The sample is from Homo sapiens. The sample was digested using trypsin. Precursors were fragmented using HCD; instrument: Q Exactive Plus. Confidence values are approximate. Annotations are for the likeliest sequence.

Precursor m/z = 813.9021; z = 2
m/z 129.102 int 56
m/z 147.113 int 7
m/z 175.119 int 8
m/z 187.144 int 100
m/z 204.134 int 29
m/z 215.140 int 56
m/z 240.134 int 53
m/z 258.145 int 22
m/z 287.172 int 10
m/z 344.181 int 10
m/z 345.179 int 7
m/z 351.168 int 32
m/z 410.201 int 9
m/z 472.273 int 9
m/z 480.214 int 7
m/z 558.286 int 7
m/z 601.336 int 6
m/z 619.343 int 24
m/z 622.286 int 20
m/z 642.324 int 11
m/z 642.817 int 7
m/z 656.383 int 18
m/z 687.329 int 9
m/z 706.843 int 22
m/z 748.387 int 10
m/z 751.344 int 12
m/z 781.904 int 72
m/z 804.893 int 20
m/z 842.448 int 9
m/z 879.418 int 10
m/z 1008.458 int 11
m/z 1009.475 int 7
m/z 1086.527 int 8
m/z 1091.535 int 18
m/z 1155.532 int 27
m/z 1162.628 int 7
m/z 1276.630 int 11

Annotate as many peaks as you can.
y1-H2O (129.10) | y1 (147.11) | a2 (187.14) | y2 (204.13) | b2 (215.14) | internal-EK-H2O (240.13) | internal-EK (258.15) | y3-CH4SO (287.17) | b3 (344.18) | y3 (351.17) | b4 (472.27) | y4 (480.21) | y6-CH4SO (558.29) | b5-H2O (601.34) | b5 (619.34) | y6 (622.29) | y11++ (642.32) | y7-CH4SO (687.33) | y12++ (706.84) | b6 (748.39) | parent-CH4SO++ (781.90) | parent-H2O++ (804.89) | y8 (879.42) | y9 (1008.46) | y10-CH4SO (1091.54) | y10 (1155.53) | b11 (1276.63)

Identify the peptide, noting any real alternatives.
TIEKFEKEAAEM[Oxidation]GK
Assignment confidence: very strong